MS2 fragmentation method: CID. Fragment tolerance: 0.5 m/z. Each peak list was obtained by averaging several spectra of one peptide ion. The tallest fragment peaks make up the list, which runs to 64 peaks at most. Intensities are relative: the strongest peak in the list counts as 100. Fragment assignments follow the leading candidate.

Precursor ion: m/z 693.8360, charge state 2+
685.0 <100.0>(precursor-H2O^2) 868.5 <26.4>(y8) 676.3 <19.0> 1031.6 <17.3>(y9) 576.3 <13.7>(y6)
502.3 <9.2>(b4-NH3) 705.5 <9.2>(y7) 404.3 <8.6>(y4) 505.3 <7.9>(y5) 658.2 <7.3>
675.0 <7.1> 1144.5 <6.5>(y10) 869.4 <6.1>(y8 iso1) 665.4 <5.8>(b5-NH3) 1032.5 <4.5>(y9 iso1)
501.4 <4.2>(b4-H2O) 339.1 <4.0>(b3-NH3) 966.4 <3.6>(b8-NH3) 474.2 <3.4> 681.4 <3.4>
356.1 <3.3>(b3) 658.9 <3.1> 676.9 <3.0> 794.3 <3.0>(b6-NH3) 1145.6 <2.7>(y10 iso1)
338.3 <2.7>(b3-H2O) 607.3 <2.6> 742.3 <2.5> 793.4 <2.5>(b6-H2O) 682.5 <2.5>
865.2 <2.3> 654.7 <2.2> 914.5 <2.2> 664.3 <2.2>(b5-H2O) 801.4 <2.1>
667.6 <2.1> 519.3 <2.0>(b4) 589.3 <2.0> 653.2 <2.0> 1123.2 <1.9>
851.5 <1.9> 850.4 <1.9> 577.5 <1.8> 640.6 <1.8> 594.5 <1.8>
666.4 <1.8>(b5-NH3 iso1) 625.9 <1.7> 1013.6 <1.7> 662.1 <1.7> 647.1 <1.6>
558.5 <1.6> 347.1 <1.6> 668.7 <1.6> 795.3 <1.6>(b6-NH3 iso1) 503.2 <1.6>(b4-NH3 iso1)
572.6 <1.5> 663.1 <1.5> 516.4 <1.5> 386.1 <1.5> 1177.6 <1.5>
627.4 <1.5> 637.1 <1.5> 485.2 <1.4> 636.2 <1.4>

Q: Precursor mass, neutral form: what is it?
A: Computed: 1385.657 Da. Method: (m/z − 1.00728) × 2.

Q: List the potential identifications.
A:
  QNLYYEATGTAR (firm)

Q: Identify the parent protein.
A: CBP3-like protein (cbp3, Q9USK6), residues 92 to 103.